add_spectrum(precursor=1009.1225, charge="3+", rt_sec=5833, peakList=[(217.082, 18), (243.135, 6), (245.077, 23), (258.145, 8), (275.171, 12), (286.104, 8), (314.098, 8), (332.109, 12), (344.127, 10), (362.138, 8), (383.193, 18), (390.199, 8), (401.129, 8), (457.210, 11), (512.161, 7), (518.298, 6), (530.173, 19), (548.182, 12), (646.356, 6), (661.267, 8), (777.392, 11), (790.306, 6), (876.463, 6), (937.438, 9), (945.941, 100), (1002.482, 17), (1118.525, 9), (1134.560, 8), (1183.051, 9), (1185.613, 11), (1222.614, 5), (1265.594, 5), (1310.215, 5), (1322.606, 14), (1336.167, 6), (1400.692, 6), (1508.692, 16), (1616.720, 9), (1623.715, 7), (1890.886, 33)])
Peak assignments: 275.171 y2 | 390.199 y3 | 518.298 y4 | 646.356 y5 | 777.392 y6 | 876.463 y7 | 1134.560 y9 | 1265.594 y10 | 1322.606 y11 | 1508.692 y12 | 1623.715 y13 | 1890.886 y16 | 945.941 y16^2+ | 1002.482 y17^2+ | 1118.525 y19^2+ | 1183.051 y20^2+ | 245.077 b2 | 332.109 b3 | 548.182 b5 | 661.267 b6 | 790.306 b7 | 258.145 y2-NH3 | 937.438 y16-NH3^2+ | 314.098 b3-H2O | 401.129 b4-H2O | 530.173 b5-H2O | 217.082 a2 | 243.135 EI internal | 344.127 EMT-H2O internal | 362.138 EMT internal | 383.193 PGLD internal
Proposed peptide: DESSEIEMTIPGLDWGMEEVMQKDQK
Estimated confidence: 99%
Modified residues: none
Precursor error: +1.8 ppm
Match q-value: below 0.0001
Source protein: pre-mRNA 3' end processing protein WDR33 (Wdr33, Q8K4P0)
Protein positions: 462-487
Observed mass: 3024.346 Da

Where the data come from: The sample was prepared from Mus musculus. Enzymatic digestion was performed using trypsin. Measured on Q Exactive HF-X (HCD).